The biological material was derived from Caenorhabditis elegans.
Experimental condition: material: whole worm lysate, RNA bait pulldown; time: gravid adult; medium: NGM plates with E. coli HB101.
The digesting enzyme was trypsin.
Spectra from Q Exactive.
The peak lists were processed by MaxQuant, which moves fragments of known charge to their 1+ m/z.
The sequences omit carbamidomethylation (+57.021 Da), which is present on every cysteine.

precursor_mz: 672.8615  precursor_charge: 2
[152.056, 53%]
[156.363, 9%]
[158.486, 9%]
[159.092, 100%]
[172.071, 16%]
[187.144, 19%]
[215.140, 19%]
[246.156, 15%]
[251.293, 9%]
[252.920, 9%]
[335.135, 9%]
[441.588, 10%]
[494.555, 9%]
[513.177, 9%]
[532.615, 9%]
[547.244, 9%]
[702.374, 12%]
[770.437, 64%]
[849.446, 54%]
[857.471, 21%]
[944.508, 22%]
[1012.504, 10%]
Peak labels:
ion	m/z
immonium W	159.09
a2	187.14
b2	215.14
y7	770.44
y8	857.47
y9	944.51
Best hit: LTWSSPGDILQK
Confidence: fairly confident, 90%
Chemical formula: C61H97N15O19 | Error: -0.1 ppm | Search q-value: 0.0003 | From protein: Malonyl-CoA decarboxylase, mitochondrial (mlcd-1, Q20048) | Position in protein: 160-171 | Organism: Caenorhabditis elegans | Order not shown by the fragments: L1-T2, P6-K12